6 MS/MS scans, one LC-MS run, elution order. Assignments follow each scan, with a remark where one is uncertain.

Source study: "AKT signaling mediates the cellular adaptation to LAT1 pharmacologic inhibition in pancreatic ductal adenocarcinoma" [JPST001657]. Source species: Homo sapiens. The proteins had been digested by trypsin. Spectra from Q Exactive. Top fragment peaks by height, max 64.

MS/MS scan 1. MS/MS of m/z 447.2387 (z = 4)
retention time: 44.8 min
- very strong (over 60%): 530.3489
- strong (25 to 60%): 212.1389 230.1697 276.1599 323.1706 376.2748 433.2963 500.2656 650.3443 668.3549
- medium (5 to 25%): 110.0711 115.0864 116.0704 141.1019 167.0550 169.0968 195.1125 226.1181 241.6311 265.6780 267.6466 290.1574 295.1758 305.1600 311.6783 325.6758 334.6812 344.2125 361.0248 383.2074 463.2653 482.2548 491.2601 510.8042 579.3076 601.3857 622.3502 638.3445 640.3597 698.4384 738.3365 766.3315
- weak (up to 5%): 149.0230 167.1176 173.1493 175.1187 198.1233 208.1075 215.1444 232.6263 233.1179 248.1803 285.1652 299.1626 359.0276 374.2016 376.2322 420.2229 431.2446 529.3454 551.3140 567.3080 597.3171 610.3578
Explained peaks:
mz,ion
376.27,y1
433.30,y2
530.35,y3
265.68,y3++
601.39,y4
698.44,y5
510.80,y8++
344.21,b1
431.24,b2
766.33,b5
500.27,b3-H3PO4
597.32,b4-H3PO4
668.35,b5-H3PO4
738.34,a5
141.10,int(PA-CO)
167.12,int(PP-CO)
169.10,int(PA)
195.11,int(PP)
198.12,int(PQ-CO)
226.12,int(PQ)
323.17,int(PPQ)
420.22,int(PPQP)
491.26,int(PAPPQ)
230.17,cleaved tag
Shortlist:
1. (tmt)-NSS(ph)PAPPQPAPGK(tmt), confident, 98%
Calculated mass: 1784.9228 Da; Mass error: +1.6 ppm; Taxon: Homo sapiens; Precursor neutral mass: 1784.926 Da; Order not fixed by the main ion series: S3-A5, P6-Q8

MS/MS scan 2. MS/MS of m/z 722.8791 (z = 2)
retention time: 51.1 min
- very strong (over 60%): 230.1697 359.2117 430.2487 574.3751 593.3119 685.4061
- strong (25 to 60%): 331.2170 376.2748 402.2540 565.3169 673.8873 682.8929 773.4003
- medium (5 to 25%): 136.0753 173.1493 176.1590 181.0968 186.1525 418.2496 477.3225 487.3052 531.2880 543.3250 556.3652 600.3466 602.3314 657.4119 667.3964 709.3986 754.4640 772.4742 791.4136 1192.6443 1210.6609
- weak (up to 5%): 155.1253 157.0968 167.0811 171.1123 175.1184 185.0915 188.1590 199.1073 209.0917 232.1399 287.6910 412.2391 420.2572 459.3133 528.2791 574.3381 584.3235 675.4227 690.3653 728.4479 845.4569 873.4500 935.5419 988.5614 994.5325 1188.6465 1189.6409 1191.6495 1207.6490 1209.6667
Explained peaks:
mz,ion
376.27,y1
477.32,y2
574.38,y3
359.21,b1
430.25,b2
593.31,b3
690.37,b4
459.31,y2-H2O
556.37,y3-H2O
657.41,y4-H3PO4
754.46,y5-H3PO4
988.56,y7-H3PO4
412.24,b2-H2O
773.40,b5-H3PO4
331.22,a1
402.25,a2
565.32,a3
673.89,prec-H3PO4++
171.11,int(PT-CO)
181.10,int(PT-H2O)
199.11,int(PT)
136.08,Imm-Y
230.17,cleaved tag
Shortlist:
1. (tmt)-EAYPT(ph)PTK(tmt), confident, 99%
Calculated mass: 1443.7416 Da; Mass error: +1.4 ppm; Taxon: Homo sapiens; Precursor neutral mass: 1443.744 Da; Order not fixed by the main ion series: none

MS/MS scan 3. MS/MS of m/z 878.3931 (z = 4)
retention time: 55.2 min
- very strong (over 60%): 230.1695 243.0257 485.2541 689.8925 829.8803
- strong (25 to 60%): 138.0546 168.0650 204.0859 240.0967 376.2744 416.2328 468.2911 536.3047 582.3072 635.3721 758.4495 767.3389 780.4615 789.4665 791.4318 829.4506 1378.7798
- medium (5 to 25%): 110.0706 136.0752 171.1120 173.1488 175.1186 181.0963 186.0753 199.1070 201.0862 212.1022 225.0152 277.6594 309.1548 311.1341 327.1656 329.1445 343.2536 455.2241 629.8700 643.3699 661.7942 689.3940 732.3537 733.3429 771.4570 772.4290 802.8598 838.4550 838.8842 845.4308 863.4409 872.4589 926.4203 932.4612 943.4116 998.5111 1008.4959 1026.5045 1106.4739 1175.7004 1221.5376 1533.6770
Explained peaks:
mz,ion
376.27,y1
536.30,y2
635.37,y3
772.43,y4
932.46,y5
661.79,y8++
1533.68,y10
767.34,y10++
802.86,y11++
416.23,b2
1221.54,b9
485.25,b3-H3PO4
582.31,b4-H3PO4
863.44,b7-H3PO4
943.41,b7-H2O
1026.50,b8-H3PO4
1106.47,b8-H2O
309.15,int(PTQ-H2O)
311.13,int(QAE-H2O)
327.17,int(PTQ)
329.14,int(QAE)
455.22,int(PTQQ)
110.07,Imm-H
136.08,Imm-Y
230.17,cleaved tag
Shortlist:
1. (tmt)-ADS(ph)PPPSYPTQQAEQAPNTC(cam)EC(cam)HVC(cam)K(tmt), confident, 99%
Calculated mass: 3509.5457 Da; Mass error: -0.7 ppm; Taxon: Homo sapiens; Precursor neutral mass: 3509.543 Da; Order not fixed by the main ion series: A1-D2, S3-P9, T10-Q15, P17-N18, T19-E21

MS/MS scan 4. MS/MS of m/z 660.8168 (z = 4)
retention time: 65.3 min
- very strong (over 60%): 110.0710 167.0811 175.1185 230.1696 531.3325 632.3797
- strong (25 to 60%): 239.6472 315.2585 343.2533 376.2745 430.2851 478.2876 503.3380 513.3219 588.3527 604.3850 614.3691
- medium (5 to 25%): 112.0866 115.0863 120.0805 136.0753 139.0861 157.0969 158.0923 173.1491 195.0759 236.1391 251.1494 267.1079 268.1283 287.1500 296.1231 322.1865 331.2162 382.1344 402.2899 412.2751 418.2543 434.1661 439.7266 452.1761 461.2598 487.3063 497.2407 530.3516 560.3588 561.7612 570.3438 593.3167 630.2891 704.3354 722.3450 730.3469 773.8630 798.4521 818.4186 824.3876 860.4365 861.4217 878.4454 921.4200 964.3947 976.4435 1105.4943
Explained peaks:
mz,ion
175.12,y1
331.22,y2
478.29,y3
239.65,y3++
593.32,y4
878.45,y7
439.73,y7++
497.24,y8++
561.76,y9++
630.29,y10++
730.35,y12++
773.86,y13++
343.25,b1
430.29,b2
531.33,b3
632.38,b4
824.39,b13++
158.09,y1-NH3
461.26,y3-NH3
860.44,y7-H2O
861.42,y7-NH3
976.44,y8-NH3
1105.49,y9-NH3
412.28,b2-H2O
513.32,b3-H2O
614.37,b4-H2O
798.45,b6-H3PO4
315.26,a1
402.29,a2
503.34,a3
604.39,a4
157.10,int(GV)
251.15,int(LH)
267.11,int(HE)
382.13,int(HED)
110.07,Imm-H
112.09,Imm-R-NH3
120.08,Imm-F
230.17,cleaved tag
Shortlist:
1. (tmt)-LSTTPS(ph)PTSSLHEDGVEDFRR, probable, 95%
Calculated mass: 2639.2431 Da; Mass error: -1.9 ppm; Taxon: Homo sapiens; Precursor neutral mass: 2639.238 Da; Order not fixed by the main ion series: P5-T8, S10-L11, G15-E17

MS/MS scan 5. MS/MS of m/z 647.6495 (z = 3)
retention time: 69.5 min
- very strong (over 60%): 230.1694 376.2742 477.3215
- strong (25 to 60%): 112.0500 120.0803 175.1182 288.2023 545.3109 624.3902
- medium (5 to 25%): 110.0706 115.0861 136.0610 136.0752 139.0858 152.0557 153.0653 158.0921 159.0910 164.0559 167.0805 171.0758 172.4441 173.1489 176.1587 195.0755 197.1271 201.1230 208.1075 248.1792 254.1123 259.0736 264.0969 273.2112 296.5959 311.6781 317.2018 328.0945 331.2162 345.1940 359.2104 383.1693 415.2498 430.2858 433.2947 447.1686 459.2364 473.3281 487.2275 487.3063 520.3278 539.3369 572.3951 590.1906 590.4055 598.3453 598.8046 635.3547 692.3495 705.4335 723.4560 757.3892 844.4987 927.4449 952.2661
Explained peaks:
mz,ion
376.27,y1
477.32,y2
624.39,y3
723.46,y4
331.22,b1
430.29,b2
545.31,b3
692.35,b4
757.39,b5-CH4SO
120.08,Imm-F
230.17,cleaved tag
Shortlist:
1. (tmt)-TVDM(ox)ES(ph)TEVFTK(tmt), likely, 65%
2. (tmt)-TVDM(ox)EST(ph)EVFTK(tmt), unlikely, 35%
Too few site-determining ions to place the modification firmly.
Taxon: Bos taurus; Precursor neutral mass: 1939.927 Da

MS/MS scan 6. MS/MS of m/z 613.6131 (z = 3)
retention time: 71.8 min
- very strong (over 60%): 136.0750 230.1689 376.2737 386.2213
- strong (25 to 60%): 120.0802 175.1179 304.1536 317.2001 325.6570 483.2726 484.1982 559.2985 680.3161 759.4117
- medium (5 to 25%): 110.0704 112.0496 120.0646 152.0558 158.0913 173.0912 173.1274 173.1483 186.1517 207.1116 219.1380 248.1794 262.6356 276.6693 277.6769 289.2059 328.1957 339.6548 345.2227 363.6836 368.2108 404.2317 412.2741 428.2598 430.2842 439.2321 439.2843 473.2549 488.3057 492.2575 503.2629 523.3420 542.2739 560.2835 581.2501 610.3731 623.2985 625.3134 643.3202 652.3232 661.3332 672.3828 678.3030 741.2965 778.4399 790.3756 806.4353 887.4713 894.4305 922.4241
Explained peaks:
mz,ion
175.12,y1
345.22,y3
492.26,y4
623.30,y5
317.20,b1
404.23,b2
158.09,y1-NH3
328.20,y3-NH3
428.26,y4-CH4SO
559.30,y5-CH4SO
672.38,y6-CH4SO
759.41,y7-CH4SO
887.47,y8-CH4SO
386.22,b2-H2O
473.25,b3-H3PO4
560.28,b4-H3PO4
661.33,b5-H3PO4
741.30,b5-H2O
790.38,b6-H3PO4
289.21,a1
230.17,cleaved tag
Shortlist:
1. (tmt)-SSS(ph)STEQSLMM(ox)GLR, possible, 40%
2. (tmt)-SSSS(ph)TEQSLMM(ox)GLR, unlikely, 25%
3. (tmt)-SS(ph)SSTEQSLMM(ox)GLR, unlikely, 15%
4. (tmt)-SSSST(ph)EQSLMM(ox)GLR, unlikely, 10%
Too few site-determining ions to place the modification firmly.
Taxon: Homo sapiens; Precursor neutral mass: 1837.817 Da